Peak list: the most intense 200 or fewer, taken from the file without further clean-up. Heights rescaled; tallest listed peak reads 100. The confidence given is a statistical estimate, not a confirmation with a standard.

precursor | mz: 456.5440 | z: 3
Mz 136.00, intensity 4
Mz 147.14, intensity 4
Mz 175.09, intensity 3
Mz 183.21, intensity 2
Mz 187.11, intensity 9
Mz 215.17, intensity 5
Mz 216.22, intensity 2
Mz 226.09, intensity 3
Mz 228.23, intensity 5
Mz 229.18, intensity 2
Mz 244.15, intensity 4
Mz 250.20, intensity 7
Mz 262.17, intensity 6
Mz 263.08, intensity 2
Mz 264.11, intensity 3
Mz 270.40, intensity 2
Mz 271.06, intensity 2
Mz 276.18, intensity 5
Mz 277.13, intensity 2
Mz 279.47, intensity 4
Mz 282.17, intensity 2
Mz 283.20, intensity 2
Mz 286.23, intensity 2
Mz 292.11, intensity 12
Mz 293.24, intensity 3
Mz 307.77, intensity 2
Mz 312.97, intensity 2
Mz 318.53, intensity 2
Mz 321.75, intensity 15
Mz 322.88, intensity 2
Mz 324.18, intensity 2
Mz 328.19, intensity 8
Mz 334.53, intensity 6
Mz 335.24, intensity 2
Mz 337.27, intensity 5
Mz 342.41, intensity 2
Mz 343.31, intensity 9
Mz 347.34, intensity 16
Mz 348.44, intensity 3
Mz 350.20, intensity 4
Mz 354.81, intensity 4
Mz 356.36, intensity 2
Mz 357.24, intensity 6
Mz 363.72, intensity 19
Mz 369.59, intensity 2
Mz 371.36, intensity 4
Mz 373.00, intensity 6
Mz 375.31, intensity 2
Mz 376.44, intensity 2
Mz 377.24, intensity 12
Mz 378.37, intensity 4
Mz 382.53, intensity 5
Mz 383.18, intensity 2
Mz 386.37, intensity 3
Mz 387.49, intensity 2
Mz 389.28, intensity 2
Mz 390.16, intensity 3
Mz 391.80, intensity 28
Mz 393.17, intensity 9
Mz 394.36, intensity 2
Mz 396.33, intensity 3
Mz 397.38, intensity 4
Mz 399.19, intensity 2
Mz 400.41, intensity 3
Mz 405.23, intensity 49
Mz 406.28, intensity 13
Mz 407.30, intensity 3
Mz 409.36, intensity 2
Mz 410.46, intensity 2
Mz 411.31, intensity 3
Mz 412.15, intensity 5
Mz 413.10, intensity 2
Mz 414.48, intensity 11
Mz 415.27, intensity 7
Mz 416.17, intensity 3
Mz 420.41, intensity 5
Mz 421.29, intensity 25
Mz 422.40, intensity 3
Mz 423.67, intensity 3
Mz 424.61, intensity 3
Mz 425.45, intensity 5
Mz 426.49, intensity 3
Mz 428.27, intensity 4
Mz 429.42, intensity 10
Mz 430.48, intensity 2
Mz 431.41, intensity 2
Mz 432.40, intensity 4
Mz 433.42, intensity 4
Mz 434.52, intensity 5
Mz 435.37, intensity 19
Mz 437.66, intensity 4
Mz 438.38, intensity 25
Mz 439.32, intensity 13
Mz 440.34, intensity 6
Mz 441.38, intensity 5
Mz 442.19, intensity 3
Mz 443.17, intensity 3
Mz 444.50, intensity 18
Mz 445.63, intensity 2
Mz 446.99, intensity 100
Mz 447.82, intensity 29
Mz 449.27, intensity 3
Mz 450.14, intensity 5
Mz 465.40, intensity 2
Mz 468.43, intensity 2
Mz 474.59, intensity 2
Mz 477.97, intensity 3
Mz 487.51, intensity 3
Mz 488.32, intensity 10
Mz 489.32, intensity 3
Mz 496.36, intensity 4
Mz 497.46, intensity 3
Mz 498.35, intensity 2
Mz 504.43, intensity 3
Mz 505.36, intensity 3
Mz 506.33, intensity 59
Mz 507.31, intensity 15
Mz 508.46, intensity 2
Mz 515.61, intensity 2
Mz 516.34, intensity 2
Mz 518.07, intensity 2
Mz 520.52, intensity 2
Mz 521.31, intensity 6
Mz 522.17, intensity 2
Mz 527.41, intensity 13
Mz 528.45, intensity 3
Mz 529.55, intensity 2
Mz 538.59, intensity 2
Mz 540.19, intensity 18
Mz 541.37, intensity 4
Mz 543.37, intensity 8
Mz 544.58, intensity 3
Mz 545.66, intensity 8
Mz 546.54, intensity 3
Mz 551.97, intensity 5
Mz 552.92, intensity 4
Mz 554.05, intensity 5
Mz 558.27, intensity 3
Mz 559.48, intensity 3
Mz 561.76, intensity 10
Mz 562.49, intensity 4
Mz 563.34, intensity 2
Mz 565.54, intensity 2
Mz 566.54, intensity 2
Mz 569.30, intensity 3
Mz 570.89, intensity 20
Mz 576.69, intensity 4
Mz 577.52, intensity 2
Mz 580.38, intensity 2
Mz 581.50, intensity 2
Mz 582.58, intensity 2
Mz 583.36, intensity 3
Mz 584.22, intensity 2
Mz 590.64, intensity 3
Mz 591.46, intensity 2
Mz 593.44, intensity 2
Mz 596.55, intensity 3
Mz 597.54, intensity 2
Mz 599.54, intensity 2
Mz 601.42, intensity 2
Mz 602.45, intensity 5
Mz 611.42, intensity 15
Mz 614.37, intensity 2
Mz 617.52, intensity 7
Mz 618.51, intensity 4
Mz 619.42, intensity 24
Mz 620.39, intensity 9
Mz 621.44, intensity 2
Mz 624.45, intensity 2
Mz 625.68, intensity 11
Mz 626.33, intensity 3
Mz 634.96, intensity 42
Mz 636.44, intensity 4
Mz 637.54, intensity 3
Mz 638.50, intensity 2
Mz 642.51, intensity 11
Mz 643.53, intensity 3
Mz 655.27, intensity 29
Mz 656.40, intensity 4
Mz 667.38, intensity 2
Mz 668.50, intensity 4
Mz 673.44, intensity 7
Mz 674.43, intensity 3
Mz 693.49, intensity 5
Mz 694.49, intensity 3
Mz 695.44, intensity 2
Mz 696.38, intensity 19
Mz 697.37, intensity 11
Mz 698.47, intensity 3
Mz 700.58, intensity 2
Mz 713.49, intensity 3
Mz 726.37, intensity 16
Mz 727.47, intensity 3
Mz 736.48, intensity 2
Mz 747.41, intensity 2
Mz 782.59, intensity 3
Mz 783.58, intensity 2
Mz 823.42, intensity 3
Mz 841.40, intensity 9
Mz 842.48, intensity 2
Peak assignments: y1 +K 147.14 | y2 +D 262.17 | y3 +M 393.17 | y4 +M(+15.99) 540.19 | y5 +D 655.27 | y6 +A 726.37 | y6 2+ 363.72 | y7 +D 841.40 | y7 2+ 421.29 | y9 2+ +GI 506.33 | y10 2+ +E 570.89 | y11 2+ +K 634.96 | b2 +VK 228.23 | b5 +EGI 527.41 | b6 +D 642.51 | b6 2+ 321.75 | b7 +A 713.49 | b9 2+ +DM(+15.99) 488.32 | b11 2+ +MD 611.42 | b4 or b8 2+ 414.48 | y3 13C 394.36 | b5 13C 528.45 | y4 13C 541.37 | b6 13C 643.53 | y5 13C 656.40 | y6 13C 727.47 | y7 13C 842.48
Call: VKEGIDADM(+15.99)MDK (confidence 0.95)
Modified residues: oxidation on M9; Monoisotopic mass: 1366.6109 Da; Precursor mass error: -0.5 ppm; Share of listed intensity explained: 28%; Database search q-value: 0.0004; Measured neutral mass: 1366.610 Da

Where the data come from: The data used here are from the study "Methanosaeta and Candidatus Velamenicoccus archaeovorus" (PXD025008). Metaproteomics of a methanogenic limonene-degrading enrichment culture containing Methanosaeta and the Omnitrophica (OP3) epibiont Candidatus Velamenicoccus archaeovorus, to study its predatory metabolism. Two replicate cultures were split by differential centrifugation into three cell fractions (10kS cells, 100S aggregates, 100S cells), each separated by SDS-PAGE into 10 gel slices. The sample: run type: fraction series; organism: Methanosaeta and Candidatus Velamenicoccus archaeovorus (enrichment culture); material: cells; medium: methanogenic medium with limonene as carbon source; fraction: gel slice 10. Proteolysis: trypsin. Mass spectrometer LTQ Orbitrap Velos, fragmentation CID. Expect fragment mass errors of up to 0.5 m/z.